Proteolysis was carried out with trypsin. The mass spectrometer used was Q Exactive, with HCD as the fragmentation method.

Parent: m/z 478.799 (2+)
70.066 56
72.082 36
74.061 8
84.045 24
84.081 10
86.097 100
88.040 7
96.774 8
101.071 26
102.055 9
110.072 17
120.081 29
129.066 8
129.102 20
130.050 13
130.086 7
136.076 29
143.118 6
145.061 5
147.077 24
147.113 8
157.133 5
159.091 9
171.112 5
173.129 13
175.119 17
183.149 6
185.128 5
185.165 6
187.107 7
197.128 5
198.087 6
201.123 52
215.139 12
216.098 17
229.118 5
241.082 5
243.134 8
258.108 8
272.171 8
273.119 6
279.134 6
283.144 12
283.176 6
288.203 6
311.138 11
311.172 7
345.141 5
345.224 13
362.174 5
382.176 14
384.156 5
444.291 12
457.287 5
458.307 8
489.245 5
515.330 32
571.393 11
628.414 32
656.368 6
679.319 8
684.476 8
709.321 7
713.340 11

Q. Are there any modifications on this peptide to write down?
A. No.

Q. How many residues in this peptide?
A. Residue count: 8.

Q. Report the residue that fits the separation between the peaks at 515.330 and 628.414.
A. The gap comes to 113.084. The residue that fits is leucine or isoleucine (L/I), residue mass 113.084.

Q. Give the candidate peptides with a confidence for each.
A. QSILLNLR (confidence 0.98)

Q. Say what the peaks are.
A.
  84.045 Q-NH3 immonium
  86.097 L/I immonium
  101.071 a1
  175.119 y1
  198.087 b2-H2O
  216.098 b2
  288.203 y2
  311.172 b3-H2O
  515.330 y4
  628.414 y5

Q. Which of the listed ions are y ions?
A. y1, y2, y4 and y5.

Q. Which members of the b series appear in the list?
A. b2.

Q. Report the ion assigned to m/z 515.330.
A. m/z 515.330 is due to y4, that is, the last 4 residues (LNLR), charge 1+.

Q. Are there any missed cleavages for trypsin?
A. No, none.